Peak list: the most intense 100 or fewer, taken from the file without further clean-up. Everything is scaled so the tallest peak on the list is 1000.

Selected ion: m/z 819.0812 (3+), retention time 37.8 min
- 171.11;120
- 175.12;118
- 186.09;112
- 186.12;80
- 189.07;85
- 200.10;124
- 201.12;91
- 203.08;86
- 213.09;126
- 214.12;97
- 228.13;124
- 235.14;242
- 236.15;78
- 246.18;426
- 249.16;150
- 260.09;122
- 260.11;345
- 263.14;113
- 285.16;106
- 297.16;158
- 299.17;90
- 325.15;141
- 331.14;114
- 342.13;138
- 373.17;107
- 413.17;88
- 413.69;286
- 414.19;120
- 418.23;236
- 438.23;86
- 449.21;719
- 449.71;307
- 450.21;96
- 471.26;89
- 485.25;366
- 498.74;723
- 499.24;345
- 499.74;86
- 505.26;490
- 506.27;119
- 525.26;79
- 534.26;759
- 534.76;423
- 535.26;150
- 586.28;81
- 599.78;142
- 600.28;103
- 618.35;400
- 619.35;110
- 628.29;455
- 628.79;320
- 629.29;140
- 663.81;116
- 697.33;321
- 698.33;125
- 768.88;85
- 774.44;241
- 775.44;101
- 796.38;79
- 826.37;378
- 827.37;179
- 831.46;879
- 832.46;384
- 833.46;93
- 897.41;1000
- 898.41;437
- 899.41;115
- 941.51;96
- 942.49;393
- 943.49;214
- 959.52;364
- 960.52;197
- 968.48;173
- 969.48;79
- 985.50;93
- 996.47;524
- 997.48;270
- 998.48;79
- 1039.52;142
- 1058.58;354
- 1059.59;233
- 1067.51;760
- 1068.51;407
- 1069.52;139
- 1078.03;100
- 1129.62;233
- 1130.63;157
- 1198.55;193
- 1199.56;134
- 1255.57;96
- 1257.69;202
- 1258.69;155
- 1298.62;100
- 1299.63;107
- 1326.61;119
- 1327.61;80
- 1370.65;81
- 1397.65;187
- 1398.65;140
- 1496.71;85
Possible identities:
  RDVNPDEAVAMGAAVQGGVLSGDVK, very strong, 99%
Mods: none
Monoisotopic mass: 2454.2173 Da
Precursor mass error: +1.8 ppm
Source protein: Chaperone protein DnaK (dnaK, B6EKA1)
Observed mass: 2454.222 Da
Residues whose order the peaks leave open: R1-N4, P5-D6, G18-V19, G22-D23, V24-K25
Assignments: 246.18 = y2+, 418.23 = y4+, 505.26 = y5+, 618.35 = y6+, 774.44 = y8+, 831.46 = y9+, 959.52 = y10+, 1058.58 = y11+, 1129.62 = y12+, 1257.69 = y14+, 485.25 = b4+, 697.33 = b6+, 826.37 = b7+, 413.69 = b7++, 897.41 = b8+, 449.21 = b8++, 996.47 = b9+, 498.74 = b9++, 1067.51 = b10+, 534.26 = b10++, 1198.55 = b11+, 599.78 = b11++, 1255.57 = b12+, 628.29 = b12++, 1326.61 = b13+, 663.81 = b13++, 1397.65 = b14+, 1496.71 = b15+, 941.51 = y10-H2O+, 942.49 = y10-NH3+, 471.26 = y10-H2O++, 525.26 = b10-H2O++, 968.48 = a9+, 1039.52 = a10+, 171.11 = AV internal, 186.09 = QG internal, 186.12 = VN-CO internal, 189.07 = MG internal, 200.10 = GAA internal, 201.12 = LS internal, 203.08 = AM internal, 213.09 = PD internal, 214.12 = VN internal, 228.13 = VQ internal, 260.09 = SGD internal, 260.11 = AMG internal, 285.16 = VQG internal, 299.17 = AVQ internal, 331.14 = AMGA internal, 342.13 = PDE internal, 373.17 = LSGD internal, 413.17 = PDEA internal, 414.19 = b7++ 13C, 449.71 = b8++ 13C, 450.21 = b8++ 13C2, 499.24 = b9++ 13C, 499.74 = b9++ 13C2, 506.27 = y5+ 13C, 534.76 = b10++ 13C, 535.26 = b10++ 13C2, 600.28 = b11++ 13C, 619.35 = y6+ 13C, 628.79 = b12++ 13C, 629.29 = b12++ 13C2, 698.33 = b6+ 13C, 775.44 = y8+ 13C, 827.37 = b7+ 13C, 832.46 = y9+ 13C, 833.46 = y9+ 13C2, 898.41 = b8+ 13C, 899.41 = b8+ 13C2, 943.49 = y10-NH3+ 13C, 960.52 = y10+ 13C, 969.48 = a9+ 13C, 997.48 = b9+ 13C, 998.48 = b9+ 13C2, 1059.59 = y11+ 13C, 1068.51 = b10+ 13C, 1069.52 = b10+ 13C2, 1130.63 = y12+ 13C, 1199.56 = b11+ 13C, 1258.69 = y14+ 13C, 1327.61 = b13+ 13C, 1398.65 = b14+ 13C

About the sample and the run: Organism(s): Aliivibrio salmonicida LFI1238. The sample: strain: LFI1238; medium: minimal medium with 1% beta-chitin as sole carbon source; time: mid-exponential phase. The sample was digested using trypsin. Which instrument and fragmentation? Q Exactive and HCD.